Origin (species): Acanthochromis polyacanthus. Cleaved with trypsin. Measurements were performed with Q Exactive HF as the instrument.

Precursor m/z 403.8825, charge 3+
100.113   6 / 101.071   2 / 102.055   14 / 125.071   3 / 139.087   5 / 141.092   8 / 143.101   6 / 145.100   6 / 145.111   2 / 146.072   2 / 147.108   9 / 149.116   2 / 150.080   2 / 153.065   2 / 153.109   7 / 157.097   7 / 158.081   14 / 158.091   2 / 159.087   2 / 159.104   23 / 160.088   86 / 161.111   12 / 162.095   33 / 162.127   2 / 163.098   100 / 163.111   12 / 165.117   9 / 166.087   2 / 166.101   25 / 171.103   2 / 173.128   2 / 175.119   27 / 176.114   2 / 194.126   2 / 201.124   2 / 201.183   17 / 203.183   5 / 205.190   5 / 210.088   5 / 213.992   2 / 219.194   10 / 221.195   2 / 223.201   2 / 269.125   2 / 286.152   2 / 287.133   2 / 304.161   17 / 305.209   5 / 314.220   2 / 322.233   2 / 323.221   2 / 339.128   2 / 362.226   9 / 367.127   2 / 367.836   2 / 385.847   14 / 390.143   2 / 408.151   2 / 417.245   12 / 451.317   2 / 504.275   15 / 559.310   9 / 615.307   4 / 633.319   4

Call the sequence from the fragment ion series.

Taking the precursor at m/z 403.8825 with its charge of 3+, we get a neutral mass of 1208.626 Da.

y ions in order from the C-terminus, measured from water plus a proton (19.018):
y1 175.119: +156.101 = R
y2 304.161: +129.042 = E
y3 417.245: +113.084 = L/I
y4 504.275: +87.030 = S
y5 633.319: +129.044 = E
Last y ion to MH+: 576.31 = unidentified residues

What the steps support is [gap 576.31]ESLER; they leave the rest open. L stands for leucine or isoleucine, which have the same mass.

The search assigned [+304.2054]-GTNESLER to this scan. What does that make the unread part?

- [+304.2054]-GTN: calculated 576.317, observed 576.31
Its calculated mass is 1208.630 Da, and the precursor gives 1208.626.

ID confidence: 99%
Ions assigned: 175.119 y1, 304.161 y2, 417.245 y3, 504.275 y4, 633.319 y5, 158.091 y1-NH3, 286.152 y2-H2O, 287.133 y2-NH3, 615.307 y5-H2O, 559.310 b3-H2O, 102.055 E immonium